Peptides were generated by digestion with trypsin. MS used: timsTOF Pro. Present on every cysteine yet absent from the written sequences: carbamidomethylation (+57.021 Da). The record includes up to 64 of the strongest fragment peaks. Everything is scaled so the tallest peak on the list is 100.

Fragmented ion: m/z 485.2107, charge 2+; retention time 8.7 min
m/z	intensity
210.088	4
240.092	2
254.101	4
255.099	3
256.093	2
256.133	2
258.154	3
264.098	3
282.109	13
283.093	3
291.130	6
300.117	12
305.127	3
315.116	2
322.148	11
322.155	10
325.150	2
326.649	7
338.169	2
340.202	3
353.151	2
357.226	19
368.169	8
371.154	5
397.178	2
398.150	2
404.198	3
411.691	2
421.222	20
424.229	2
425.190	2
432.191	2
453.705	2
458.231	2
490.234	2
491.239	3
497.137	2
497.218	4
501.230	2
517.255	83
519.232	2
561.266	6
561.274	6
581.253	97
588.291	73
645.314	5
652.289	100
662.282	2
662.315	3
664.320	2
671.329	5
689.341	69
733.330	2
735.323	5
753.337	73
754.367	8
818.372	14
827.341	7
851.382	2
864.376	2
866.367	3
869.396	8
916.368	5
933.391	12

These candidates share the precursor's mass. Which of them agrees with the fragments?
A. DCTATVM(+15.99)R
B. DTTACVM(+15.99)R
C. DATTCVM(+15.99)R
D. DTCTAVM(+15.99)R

Candidate B.

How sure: 0.99
Ions assigned: 652.29 y5 | 581.25 y4 | 517.26 y4-CH4SO | 588.29 y5-CH4SO | 753.34 y6 | 689.34 y6-CH4SO | 421.22 y3 | 357.23 y3-CH4SO | 300.12 b3-H2O | 322.16 y2 | 368.17 y6-H2O 2+ | 326.65 y5 2+ | 291.13 y4 2+ | 371.15 b4-H2O | 735.32 y6-H2O | 305.13 y2-NH3 | 258.15 y2-CH4SO | 404.20 y3-NH3 | 432.19 int. TACV